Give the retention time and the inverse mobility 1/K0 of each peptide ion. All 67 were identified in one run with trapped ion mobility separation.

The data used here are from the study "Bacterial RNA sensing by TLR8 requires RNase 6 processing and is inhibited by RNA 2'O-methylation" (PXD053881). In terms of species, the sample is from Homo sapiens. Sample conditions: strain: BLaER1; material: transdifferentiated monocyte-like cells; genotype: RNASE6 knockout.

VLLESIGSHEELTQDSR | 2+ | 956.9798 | 48.9 min | 1.187
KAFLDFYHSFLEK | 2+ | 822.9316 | 73.7 min | 1.088
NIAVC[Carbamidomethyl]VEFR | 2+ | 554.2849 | 53.5 min | 0.895
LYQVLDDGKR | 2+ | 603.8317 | 22.9 min | 0.900
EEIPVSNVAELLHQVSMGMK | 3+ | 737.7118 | 88.7 min | 0.974
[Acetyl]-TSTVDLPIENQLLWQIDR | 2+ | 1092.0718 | 91.1 min | 1.204
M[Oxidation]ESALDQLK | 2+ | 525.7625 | 27.3 min | 0.849
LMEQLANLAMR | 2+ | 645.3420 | 70.3 min | 0.946
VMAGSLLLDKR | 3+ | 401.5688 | 38.2 min | 0.750
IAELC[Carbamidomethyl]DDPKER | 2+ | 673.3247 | 14.4 min | 0.979
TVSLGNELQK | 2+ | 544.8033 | 56.1 min | 0.885
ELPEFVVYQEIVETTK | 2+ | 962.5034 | 88.9 min | 1.159
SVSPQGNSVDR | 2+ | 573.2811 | 7.4 min | 0.874
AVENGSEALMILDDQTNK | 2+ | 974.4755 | 68.3 min | 1.150
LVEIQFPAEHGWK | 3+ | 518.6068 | 65.4 min | 0.816
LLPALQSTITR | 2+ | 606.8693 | 57.5 min | 0.931
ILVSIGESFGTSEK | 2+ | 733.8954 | 64.4 min | 1.012
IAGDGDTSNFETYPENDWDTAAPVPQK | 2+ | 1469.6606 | 69.0 min | 1.347
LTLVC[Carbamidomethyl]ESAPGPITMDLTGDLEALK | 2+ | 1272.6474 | 89.5 min | 1.335
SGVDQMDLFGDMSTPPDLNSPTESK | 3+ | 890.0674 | 82.3 min | 0.971
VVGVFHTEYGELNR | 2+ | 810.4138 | 45.9 min | 1.071
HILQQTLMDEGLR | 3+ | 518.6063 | 51.2 min | 0.810
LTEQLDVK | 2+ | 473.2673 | 28.0 min | 0.826
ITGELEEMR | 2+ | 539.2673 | 29.0 min | 0.861
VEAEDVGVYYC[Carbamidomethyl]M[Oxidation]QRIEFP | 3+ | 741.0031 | 65.8 min | 0.945
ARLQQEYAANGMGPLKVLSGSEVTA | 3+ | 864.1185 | 70.9 min | 0.974
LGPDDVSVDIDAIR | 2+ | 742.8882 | 71.7 min | 1.000
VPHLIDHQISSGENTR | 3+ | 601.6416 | 23.6 min | 0.853
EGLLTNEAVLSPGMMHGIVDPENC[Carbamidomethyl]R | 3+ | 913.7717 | 79.8 min | 0.975
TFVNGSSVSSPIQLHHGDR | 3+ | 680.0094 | 42.7 min | 0.884
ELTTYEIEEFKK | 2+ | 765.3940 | 47.2 min | 1.034
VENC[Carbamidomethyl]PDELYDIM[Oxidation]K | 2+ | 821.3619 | 46.5 min | 1.026
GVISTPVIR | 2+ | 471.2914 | 40.3 min | 0.819
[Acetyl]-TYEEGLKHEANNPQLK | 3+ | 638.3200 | 28.7 min | 0.890
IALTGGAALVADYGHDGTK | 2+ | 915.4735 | 58.9 min | 1.244
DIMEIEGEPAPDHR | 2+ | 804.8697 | 41.9 min | 1.057
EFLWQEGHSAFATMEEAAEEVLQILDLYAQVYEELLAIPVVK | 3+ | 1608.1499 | 95.8 min | 1.310
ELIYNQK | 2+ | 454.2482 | 15.6 min | 0.812
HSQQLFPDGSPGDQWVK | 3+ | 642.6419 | 56.8 min | 0.839
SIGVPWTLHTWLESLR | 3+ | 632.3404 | 88.3 min | 0.850
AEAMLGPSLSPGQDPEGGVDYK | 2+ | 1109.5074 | 61.8 min | 1.191
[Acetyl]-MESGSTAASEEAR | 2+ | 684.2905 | 23.1 min | 1.019
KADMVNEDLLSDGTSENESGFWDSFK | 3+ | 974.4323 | 80.9 min | 1.007
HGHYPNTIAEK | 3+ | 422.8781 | 6.8 min | 0.761
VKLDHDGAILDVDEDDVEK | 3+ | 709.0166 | 48.7 min | 0.882
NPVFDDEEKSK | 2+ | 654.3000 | 12.1 min | 0.947
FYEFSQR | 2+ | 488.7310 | 31.4 min | 0.831
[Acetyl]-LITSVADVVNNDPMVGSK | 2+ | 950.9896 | 82.3 min | 1.116
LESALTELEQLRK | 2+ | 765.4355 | 64.5 min | 1.055
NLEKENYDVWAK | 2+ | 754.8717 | 36.6 min | 1.011
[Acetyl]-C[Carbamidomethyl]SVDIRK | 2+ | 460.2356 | 7.8 min | 0.783
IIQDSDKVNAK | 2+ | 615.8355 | 7.5 min | 0.922
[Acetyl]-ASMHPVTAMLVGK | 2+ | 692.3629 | 52.2 min | 0.990
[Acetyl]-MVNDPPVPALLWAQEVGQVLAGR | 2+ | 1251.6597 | 95.5 min | 1.332
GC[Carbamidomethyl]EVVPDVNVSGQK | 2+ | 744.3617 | 38.2 min | 0.985
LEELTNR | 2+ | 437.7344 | 12.8 min | 0.781
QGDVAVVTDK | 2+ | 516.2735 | 29.0 min | 0.837
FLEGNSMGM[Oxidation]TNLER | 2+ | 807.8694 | 43.3 min | 1.033
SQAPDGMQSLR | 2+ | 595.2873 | 21.3 min | 0.892
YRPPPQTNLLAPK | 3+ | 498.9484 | 33.6 min | 0.774
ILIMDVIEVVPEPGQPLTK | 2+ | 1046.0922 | 89.8 min | 1.204
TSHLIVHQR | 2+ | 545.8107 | 12.6 min | 0.895
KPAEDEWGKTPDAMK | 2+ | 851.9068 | 20.3 min | 1.054
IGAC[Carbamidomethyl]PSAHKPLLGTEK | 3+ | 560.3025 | 15.8 min | 0.836
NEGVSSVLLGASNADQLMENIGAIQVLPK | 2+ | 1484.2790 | 92.2 min | 1.482
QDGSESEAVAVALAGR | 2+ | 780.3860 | 53.9 min | 0.991
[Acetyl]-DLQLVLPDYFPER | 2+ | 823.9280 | 90.4 min | 1.036